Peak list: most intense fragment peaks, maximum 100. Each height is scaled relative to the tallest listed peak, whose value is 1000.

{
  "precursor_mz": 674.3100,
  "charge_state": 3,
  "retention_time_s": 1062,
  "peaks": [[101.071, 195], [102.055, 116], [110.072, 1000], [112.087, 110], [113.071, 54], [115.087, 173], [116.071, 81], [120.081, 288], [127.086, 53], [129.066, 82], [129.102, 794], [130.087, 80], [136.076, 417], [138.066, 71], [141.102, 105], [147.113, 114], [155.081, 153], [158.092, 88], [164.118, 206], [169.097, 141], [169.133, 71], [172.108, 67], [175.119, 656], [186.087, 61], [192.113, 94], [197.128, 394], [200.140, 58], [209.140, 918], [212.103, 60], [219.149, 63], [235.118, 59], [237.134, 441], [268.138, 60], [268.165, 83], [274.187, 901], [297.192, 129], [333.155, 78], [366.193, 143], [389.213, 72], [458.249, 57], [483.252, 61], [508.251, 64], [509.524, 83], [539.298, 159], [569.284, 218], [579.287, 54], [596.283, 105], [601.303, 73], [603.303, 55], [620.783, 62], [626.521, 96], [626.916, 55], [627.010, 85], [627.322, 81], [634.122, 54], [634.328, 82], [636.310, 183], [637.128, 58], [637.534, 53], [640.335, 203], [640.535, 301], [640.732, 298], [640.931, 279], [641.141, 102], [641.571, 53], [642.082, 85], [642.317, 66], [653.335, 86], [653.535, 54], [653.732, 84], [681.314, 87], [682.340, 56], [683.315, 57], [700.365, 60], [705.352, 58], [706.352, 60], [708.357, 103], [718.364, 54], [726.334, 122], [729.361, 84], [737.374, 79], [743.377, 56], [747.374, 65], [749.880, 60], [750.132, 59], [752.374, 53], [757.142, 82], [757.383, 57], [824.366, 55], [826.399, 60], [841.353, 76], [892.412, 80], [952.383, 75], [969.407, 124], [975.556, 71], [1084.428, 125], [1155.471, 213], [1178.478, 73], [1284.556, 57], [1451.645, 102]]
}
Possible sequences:
  HVFGQPAKADQC[Carbamidomethyl]YEDVR picked at isotope +1 | 0.90
Formula: C87H130N26O28S
Explained intensity: 50%
Protein's organism: Homo sapiens
Marked peaks: 101.071 is imm Q; 102.055 is imm E; 110.072 is imm H; 112.087 is imm R-NH3; 120.081 is imm F; 136.076 is imm Y; 141.102 is int PA-CO; 158.092 is y1-NH3; 169.097 is int PA; 175.119 is y1; 186.087 is int GQ; 200.140 is int AK; 209.140 is a2; 237.134 is b2; 274.187 is y2; 297.192 is int PAK; 333.155 is int FGQ; 366.193 is b3-H2O; 389.213 is y3; 483.252 is int PAKAD; 569.284 is b5; 681.314 is y5; 726.334 is y12++; 737.374 is b7; 841.353 is y6; 892.412 is y15++; 952.383 is y7-NH3; 969.407 is y7; 1084.428 is y8; 1155.471 is y9; 1451.645 is y12

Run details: The biological source of the sample is Homo sapiens. Conditions of this sample: material: peripheral blood mononuclear cells; treatment: inflammatory stimulation plus dexamethasone; extract: nuclear proteins; method: Q Exactive LC-MS/MS. Digestion: trypsin. MS/MS fragmentation: HCD.